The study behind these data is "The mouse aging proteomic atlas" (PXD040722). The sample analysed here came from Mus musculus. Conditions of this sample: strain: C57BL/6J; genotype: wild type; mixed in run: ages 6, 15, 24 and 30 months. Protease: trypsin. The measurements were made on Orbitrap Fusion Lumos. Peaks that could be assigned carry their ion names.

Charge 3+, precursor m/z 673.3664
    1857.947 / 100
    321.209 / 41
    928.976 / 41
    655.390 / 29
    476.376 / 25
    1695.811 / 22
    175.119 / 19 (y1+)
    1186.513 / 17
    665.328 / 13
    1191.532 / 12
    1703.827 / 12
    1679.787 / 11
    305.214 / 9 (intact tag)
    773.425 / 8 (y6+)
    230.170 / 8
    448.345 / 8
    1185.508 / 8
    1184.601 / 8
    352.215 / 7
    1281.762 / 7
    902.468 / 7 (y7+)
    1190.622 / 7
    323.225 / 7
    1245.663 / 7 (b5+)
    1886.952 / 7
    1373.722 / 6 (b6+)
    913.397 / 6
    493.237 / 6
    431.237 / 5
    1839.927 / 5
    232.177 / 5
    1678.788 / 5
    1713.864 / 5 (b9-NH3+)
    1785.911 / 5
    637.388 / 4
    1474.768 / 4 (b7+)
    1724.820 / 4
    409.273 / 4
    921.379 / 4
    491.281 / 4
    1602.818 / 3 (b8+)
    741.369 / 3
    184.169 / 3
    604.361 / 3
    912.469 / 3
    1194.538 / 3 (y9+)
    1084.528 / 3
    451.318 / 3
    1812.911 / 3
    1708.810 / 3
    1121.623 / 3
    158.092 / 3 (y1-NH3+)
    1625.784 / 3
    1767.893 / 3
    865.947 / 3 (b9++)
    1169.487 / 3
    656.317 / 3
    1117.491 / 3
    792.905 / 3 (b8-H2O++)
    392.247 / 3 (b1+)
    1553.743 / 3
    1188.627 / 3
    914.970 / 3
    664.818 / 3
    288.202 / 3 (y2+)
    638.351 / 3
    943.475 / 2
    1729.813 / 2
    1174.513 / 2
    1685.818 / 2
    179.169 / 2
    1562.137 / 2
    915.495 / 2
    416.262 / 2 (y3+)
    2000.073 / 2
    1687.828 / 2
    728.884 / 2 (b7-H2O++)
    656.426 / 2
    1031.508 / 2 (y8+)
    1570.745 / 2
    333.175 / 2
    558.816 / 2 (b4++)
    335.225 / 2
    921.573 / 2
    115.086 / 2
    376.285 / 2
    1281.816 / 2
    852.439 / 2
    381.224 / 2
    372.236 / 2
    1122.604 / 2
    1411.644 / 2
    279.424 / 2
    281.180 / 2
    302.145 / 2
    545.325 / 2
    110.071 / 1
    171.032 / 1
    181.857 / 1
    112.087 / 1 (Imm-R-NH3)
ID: (+304.21)-SK(+304.21)M(+31.99)EEQTQQIR
Confidence in the match: low
Neutral mass: 2017.077 Da